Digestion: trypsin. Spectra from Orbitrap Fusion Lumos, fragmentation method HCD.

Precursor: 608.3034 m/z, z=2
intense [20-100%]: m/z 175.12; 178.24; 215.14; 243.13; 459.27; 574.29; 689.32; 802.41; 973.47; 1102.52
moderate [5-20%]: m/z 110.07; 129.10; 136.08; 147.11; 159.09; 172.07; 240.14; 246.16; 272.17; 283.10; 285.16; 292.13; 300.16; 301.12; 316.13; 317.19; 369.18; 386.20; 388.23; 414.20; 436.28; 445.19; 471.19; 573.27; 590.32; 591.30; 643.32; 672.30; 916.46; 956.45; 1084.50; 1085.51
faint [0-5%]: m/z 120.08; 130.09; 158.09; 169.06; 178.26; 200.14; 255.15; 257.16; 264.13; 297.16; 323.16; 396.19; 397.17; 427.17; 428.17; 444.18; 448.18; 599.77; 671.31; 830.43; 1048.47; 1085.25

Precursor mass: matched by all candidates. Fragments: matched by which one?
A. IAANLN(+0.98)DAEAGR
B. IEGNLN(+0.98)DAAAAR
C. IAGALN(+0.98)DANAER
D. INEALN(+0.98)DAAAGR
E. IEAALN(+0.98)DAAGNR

B fits best.

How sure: very strong, 99%
Marked peaks:
* 689.32 = y7
* 973.47 = y10
* 459.27 = y5
* 215.14 = a2
* 574.29 = y6
* 243.13 = b2
* 802.41 = y8
* 175.12 = y1
* 1102.52 = y11
* 956.45 = y10-NH3
* 301.12 = internal EGN
* 283.10 = internal EGN-H2O
* 414.20 = b4
* 1085.51 = y11-H2O iso1
* 317.19 = y3
* 300.16 = b3
* 1084.50 = y11-H2O
* 386.20 = a4
* 172.07 = internal GN
* 388.23 = y4
* 285.16 = internal GNL
* 672.30 = y7-NH3
* 246.16 = y2
* 396.19 = b4-H2O
* 158.09 = y1-NH3
* 671.31 = y7-H2O
* 397.17 = b4-NH3